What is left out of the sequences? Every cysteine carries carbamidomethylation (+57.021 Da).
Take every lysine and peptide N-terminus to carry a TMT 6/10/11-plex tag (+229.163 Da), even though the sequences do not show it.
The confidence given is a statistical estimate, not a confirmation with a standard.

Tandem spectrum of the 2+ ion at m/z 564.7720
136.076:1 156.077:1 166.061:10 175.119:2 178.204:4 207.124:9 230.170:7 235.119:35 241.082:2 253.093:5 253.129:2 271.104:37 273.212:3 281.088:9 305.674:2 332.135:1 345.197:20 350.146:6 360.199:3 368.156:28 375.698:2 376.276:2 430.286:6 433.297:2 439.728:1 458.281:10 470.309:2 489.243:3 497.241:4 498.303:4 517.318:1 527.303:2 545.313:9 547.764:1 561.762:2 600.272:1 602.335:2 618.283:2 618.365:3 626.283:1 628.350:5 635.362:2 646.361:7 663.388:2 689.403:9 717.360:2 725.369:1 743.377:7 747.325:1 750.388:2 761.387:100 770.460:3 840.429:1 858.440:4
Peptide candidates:
- DISTDPHD	99%
PTMs: only the fixed ones | Elemental formula: C44[13C]4H74N11[15N]O19 | Precursor mass error: -0.3 ppm | Explained intensity: 77% | Backbone bonds with an ion: 6 of 7 | Organism: Mus musculus | Precursor neutral mass: 1127.529 Da | Residues the ladder does not order: H7-D8
Peaks accounted for:
- 271.104: y2
- 368.156: y3
- 345.197: b1
- 458.281: b2
- 545.313: b3
- 646.361: b4
- 761.387: b5
- 858.440: b6
- 253.093: y2-H2O
- 350.146: y3-H2O
- 527.303: b3-H2O
- 628.350: b4-H2O
- 743.377: b5-H2O
- 840.429: b6-H2O
- 489.243: b7-H2O^2+
- 430.286: a2
- 517.318: a3
- 618.365: a4
- 207.124: internal PH-CO
- 235.119: internal PH
- 230.170: intact tag

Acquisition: Origin (species): Mus musculus. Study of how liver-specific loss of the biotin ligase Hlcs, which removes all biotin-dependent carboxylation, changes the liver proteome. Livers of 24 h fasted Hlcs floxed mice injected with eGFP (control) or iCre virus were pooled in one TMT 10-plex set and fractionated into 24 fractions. Experimental condition: run type: fraction series; material: liver; genotype: Hlcs floxed; time: 24 h fasted; tmt mix: eGFP-injected control and iCre-injected Hlcs liver knockout; fraction: 15. Digest: trypsin. Tandem mass spectra were obtained on Orbitrap Fusion Lumos by means of HCD fragmentation.